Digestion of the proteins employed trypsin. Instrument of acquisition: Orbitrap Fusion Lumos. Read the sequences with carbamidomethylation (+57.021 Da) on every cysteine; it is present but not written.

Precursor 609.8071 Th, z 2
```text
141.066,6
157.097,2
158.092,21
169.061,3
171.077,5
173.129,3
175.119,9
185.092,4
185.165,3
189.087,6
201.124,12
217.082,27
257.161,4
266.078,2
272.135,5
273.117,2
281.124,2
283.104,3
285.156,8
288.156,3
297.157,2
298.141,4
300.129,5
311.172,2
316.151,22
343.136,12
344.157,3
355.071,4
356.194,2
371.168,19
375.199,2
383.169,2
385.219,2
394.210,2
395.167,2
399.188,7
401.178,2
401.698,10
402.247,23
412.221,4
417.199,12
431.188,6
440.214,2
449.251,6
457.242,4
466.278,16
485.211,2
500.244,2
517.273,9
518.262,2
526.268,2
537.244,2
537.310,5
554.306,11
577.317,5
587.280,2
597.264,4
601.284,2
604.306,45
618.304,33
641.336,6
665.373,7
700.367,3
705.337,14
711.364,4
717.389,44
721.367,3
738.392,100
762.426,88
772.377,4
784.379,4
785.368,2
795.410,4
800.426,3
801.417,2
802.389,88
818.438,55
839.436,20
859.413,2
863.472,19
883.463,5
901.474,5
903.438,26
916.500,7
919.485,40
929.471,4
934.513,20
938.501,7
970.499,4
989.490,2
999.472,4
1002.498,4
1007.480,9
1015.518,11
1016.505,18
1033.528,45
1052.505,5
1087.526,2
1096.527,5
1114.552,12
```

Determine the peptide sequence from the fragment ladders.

At charge 2+, a precursor m/z of 609.8071 gives a neutral mass of 1217.600 Da.

y series read C-terminus first; origin at water plus a proton (19.018):
y1 175.119: +156.101 = R
y3 402.247: +227.128 = a gap, perhaps A + R, or L/I + N, or Q + V
y4 517.273: +115.026 = D
y5 604.306: +87.033 = S
y6 717.389: +113.083 = L/I
y7 818.438: +101.049 = T
y8 919.485: +101.047 = T
y9 1033.528: +114.043 = N
From the end of the y ladder to the whole peptide (MH+): 185.08 = a gap, perhaps A + N, or G + Q

b series from the N-terminal end, starting value H+ (1.007):
b? 300.129: +299.122 = an unresolved gap
b? 401.178: +101.049 = T

Partial sequence: <185.08>NTTLSD<227.128>R. I and L are not distinguished.

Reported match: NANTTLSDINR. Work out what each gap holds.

185.08: NA, 185.080 by calculation
227.128: IN, 227.127 by calculation
The peptide's calculated mass is 1217.600 Da.

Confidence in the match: confident
Matched peaks: 158.092 a2; 169.061 b2-NH3; 175.119 y1; 272.135 a3; 283.104 b3-NH3; 300.129 b3; 383.169 b4-H2O; 385.219 y3-NH3; 401.178 b4; 402.247 y3; 500.244 y4-NH3; 517.273 y4; 587.280 y5-NH3; 604.306 y5; 700.367 y6-NH3; 717.389 y6; 800.426 y7-H2O; 801.417 y7-NH3; 818.438 y7; 901.474 y8-H2O; 919.485 y8; 1015.518 y9-H2O; 1016.505 y9-NH3; 1033.528 y9
Apparently also in the isolation window: TDVTPSPM(+15.99)AQR (2+, m/z 609.79): 217.082 b2; 316.151 b3; 417.199 b4; 601.284 b6; 618.304 y5; 705.337 y6; 802.389 y7; 903.438 y8; 1002.498 y9